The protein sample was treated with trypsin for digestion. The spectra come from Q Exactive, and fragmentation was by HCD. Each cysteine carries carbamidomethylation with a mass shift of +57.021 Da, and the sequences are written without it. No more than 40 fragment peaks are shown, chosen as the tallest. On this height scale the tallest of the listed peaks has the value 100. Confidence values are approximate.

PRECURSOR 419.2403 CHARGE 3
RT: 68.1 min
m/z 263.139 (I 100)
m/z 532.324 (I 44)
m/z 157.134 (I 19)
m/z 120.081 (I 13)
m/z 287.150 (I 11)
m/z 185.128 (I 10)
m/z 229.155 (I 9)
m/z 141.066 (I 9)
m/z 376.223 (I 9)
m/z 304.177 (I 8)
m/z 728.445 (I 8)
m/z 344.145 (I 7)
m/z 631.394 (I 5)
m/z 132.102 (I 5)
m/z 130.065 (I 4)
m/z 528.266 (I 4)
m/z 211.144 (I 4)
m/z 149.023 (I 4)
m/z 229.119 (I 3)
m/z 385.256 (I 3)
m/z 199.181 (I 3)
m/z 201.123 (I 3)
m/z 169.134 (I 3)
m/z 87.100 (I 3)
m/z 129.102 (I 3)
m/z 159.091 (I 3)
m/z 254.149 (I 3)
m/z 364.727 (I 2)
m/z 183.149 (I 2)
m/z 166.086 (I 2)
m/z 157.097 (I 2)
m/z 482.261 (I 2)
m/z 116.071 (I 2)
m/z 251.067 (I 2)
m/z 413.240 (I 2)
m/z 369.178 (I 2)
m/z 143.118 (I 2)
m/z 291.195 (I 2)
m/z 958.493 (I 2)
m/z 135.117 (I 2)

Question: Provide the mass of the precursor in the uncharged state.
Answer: 1254.699 Da, calculated as (m/z − 1.00728) × 3.

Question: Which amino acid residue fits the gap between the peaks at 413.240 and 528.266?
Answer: The interval measures 115.026 and matches aspartate (D), residue mass 115.027.

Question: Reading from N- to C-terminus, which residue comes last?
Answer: Leucine or isoleucine, i.e. L/I.

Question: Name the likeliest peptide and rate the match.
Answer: {"ALLDDPVFRPL": "99%"}

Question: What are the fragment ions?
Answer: 120.081 is Imm-F, 132.102 is y1, 157.134 is a2, 185.128 is b2, 211.144 is y2-H2O, 229.155 is y2, 344.145 is internal LDD, 364.727 is y6 2+, 385.256 is y3, 413.240 is b4, 528.266 is b5, 532.324 is y4, 631.394 is y5, 728.445 is y6, 958.493 is y8

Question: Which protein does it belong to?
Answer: L-ascorbate peroxidase 1, cytosolic (APX1, Q05431, Arabidopsis thaliana), residues 210 to 220 (other genes whose proteins hold it: 1).

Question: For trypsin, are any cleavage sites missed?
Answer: None.

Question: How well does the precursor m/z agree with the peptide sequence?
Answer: Since the calculated m/z is 419.2397, the error works out to +1.5 ppm.

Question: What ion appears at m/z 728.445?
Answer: m/z 728.445: y6, the last 6 residues (PVFRPL), charge 1+.